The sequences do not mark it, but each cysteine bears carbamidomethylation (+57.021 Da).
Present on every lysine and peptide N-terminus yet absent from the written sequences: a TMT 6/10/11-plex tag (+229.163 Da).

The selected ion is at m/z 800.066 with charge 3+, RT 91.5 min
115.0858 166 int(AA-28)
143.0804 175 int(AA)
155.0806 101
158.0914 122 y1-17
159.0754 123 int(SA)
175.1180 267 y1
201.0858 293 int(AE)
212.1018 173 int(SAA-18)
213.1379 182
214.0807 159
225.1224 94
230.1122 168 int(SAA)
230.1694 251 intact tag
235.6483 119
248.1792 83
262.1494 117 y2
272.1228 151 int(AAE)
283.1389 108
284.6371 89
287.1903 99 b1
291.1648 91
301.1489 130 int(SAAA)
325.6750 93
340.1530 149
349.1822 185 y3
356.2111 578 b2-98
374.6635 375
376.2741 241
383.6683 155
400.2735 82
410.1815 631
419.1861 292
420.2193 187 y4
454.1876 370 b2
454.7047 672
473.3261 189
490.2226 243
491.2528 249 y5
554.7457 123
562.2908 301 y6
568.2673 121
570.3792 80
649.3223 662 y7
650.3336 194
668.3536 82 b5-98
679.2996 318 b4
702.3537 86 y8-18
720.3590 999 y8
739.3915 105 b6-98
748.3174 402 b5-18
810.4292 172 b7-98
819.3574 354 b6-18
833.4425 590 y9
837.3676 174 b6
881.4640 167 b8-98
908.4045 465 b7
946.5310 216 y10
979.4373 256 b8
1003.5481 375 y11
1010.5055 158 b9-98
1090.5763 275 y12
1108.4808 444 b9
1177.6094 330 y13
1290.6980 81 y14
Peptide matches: {"GS(ph)PQSAAAELSSGLLASAAASSR": 0.99}
Modified residues: phosphorylation on S2
Molecular formula: C93[13C]4H166N28[15N]O39P
Calculated monoisotopic mass: 2397.1740 Da
Share of listed intensity explained: 70%
Backbone bonds with an ion: 20 of 22
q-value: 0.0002
Protein match: Forkhead box protein C1 (FOXC1, Q12948)
Residues: 319-341
Protein's organism: Homo sapiens
Precursor neutral mass: 2397.176 Da
Order taken from the database: P3-Q4, S5-A6

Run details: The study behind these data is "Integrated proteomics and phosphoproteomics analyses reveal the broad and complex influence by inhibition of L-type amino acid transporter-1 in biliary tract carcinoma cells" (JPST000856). Sample species: Homo sapiens. Sample details: strain: KKU-213; material: biliary tract cancer cells; extract: IMAC phosphopeptide enrichment. Proteolytic enzyme: trypsin. MS/MS acquired on Q Exactive.